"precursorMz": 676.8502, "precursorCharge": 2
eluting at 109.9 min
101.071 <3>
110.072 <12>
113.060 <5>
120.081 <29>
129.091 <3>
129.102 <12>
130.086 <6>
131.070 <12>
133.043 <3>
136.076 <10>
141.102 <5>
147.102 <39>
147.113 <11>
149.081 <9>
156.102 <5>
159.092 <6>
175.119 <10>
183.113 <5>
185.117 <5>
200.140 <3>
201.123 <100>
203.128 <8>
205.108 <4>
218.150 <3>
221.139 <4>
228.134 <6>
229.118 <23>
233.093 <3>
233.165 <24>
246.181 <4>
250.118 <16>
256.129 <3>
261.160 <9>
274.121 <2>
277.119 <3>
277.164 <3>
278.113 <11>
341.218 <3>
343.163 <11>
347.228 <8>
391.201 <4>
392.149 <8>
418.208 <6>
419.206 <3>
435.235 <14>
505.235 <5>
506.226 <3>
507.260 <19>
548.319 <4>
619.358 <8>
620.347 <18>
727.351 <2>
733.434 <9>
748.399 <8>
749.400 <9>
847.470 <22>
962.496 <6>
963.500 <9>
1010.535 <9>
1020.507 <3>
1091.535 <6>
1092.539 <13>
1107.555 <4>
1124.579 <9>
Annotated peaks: 147.113 [y1 +K]; 246.181 [y2 +V]; 347.228 [y3 +T]; 507.260 [y4 +C[+57.0215]]; 620.347 [y5 +L]; 733.434 [y6 +L]; 847.470 [y7 +N]; 1010.535 [y8 +Y]; 1124.579 [y9 +N]; 229.118 [b2 +DI]; 343.163 [b3 +N]; 506.226 [b4 +Y]; 129.102 [y1-18]; 130.086 [y1-17]; 1107.555 [y9-17]; 201.123 [a2]; 200.140 [internal IN-28]; 228.134 [internal IN]; 250.118 [internal NY-28]; 274.121 [internal LC[+57.0215]]; 278.113 [internal NY]; 341.218 [internal NLL]; 391.201 [internal INY]; 133.043 [C(cam) immonium]; 136.076 [Y immonium]
Candidate peptides:
#1 DINYNLLC[+57.0215]TVK (very high, 99%)
Elemental formula: C59H97N15O19S
Monoisotopic mass: 1351.6806 Da
Error: +3.9 ppm
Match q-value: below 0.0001
From protein: Uncharacterized protein (CHLRE_01g025400v5, A0A2K3E6E5)
Residues: 3954-3964

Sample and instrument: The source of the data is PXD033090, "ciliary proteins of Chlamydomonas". This one is from Chlamydomonas reinhardtii. The sample: strain: 21gr (CC-1690, mt+); genotype: wild type; material: cilia. The digest was prepared with trypsin. Spectra were acquired by HCD fragmentation; the instrument was Q Exactive HF.